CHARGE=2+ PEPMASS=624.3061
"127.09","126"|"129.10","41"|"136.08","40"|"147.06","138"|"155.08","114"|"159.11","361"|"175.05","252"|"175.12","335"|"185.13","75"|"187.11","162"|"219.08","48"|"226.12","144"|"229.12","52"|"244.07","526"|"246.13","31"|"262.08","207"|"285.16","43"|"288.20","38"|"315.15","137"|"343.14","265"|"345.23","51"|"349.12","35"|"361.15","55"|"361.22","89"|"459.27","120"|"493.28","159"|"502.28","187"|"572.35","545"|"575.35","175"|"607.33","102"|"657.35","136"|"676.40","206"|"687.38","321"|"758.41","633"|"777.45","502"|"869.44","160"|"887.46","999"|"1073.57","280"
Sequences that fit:
#1 [Carbamyl]-MSVEADINGLR | 90%
Theoretical neutral mass: 1246.5976 Da; Cleavages seen: 10 of 10; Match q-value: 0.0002; Neutral mass: 1246.598 Da
Identified fragments: y8 (887.46), y7 (758.41), y5 (572.35), b2-H2O (244.07), SV-CO internal (159.11), y1 (175.12), y6 (687.38), y10 (1073.57), b3-H2O (343.14), b1 (175.05), b2 (262.08), SV internal (187.11), y8-H2O (869.44), a1 (147.06), y4 (459.27), b3 (361.15), VE internal (229.12), y3 (345.23), ING internal (285.16), y2 (288.20)

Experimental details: Sampled organism(s): Homo sapiens. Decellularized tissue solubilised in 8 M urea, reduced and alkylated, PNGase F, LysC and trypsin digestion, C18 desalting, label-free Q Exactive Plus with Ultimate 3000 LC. Protease for the digest: trypsin.